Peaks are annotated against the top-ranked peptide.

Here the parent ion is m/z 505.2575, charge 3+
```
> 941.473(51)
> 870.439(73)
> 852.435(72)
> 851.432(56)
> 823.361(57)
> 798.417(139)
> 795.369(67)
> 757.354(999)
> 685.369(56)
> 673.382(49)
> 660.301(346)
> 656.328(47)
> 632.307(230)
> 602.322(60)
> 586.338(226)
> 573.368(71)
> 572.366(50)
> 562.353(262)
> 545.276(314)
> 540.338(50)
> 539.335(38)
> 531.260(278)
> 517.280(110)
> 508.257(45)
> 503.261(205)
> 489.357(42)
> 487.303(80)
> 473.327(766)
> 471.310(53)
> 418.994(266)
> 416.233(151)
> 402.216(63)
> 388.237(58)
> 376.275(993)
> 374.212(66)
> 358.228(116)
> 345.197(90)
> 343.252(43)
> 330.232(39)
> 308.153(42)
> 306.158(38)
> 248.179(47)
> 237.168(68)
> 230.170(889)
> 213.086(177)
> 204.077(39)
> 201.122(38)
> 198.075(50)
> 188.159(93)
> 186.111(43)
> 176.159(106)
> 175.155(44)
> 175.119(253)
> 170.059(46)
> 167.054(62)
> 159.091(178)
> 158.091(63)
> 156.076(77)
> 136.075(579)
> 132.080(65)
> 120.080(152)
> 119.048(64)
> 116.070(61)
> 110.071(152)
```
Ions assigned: y1 at 376.275; cleaved tag at 230.170; Y immonium at 136.075; b4 at 660.301; b3 at 531.260; y2 at 562.353; a4 at 632.307; a3 at 503.261; W immonium at 159.091; b1 at 345.197; a5 at 795.369; b2 at 402.216; b5 at 823.361; y3-H2O at 673.382
Top candidate: (tmt)-DGEEYEWK(tmt)
Estimated probability: 99%
Mods: a TMT 6/10/11-plex tag on the N-terminus and a TMT 6/10/11-plex tag on K8; Monoisotopic mass: 1512.7502 Da; Precursor error: +0.3 ppm; Explained intensity: 42%; Species: Homo sapiens; Observed mass: 1512.751 Da; Residues the ladder does not order: none

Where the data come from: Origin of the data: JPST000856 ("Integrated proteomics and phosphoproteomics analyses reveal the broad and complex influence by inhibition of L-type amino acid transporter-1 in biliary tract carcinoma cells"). The origin of the sample is Homo sapiens. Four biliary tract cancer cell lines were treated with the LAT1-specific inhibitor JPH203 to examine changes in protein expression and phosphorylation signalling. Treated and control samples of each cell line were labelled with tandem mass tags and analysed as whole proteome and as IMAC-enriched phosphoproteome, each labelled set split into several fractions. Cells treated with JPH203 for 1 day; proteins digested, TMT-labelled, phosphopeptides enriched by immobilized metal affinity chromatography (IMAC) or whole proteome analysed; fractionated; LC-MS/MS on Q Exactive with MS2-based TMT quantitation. Digestion was done with trypsin. Measured on Q Exactive.